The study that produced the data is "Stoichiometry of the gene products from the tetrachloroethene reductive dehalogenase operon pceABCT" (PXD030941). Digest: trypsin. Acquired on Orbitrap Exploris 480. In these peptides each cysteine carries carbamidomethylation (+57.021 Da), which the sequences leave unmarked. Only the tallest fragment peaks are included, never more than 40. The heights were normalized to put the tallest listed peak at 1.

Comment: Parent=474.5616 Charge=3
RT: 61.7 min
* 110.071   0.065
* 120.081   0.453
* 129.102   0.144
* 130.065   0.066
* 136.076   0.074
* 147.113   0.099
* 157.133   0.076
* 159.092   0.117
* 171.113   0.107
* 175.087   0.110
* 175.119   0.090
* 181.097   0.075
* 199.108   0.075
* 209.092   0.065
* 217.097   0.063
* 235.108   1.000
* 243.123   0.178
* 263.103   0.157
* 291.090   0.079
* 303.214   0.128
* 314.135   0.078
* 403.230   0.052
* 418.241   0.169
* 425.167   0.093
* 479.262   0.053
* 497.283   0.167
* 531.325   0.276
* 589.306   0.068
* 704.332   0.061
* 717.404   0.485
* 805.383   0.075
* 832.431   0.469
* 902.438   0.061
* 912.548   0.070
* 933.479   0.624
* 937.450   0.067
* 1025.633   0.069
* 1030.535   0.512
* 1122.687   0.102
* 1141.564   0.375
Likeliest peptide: DFEPTDWLDRK
How sure: 99%
Precursor mass error: +0.5 ppm; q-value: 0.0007; Measured neutral mass: 1420.663 Da; Order taken from the database: D1-F2
Peak assignments:
| m/z | ion |
|---|---|
| 147.113 | y(1) |
| 303.214 | y(2) |
| 418.241 | y(3) |
| 531.325 | y(4) |
| 717.404 | y(5) |
| 832.431 | y(6) |
| 933.479 | y(7) |
| 1030.535 | y(8) |
| 263.103 | b(2) |
| 129.102 | y(1)-H2O |
| 1141.564 | y(9)-H2O |
| 235.108 | a(2) |
| 171.113 | int. PT-CO |
| 181.097 | int. PT-H2O |
| 199.108 | int. PT |
| 314.135 | int. PTD |
| 120.081 | imm. F |
| 159.092 | imm. W |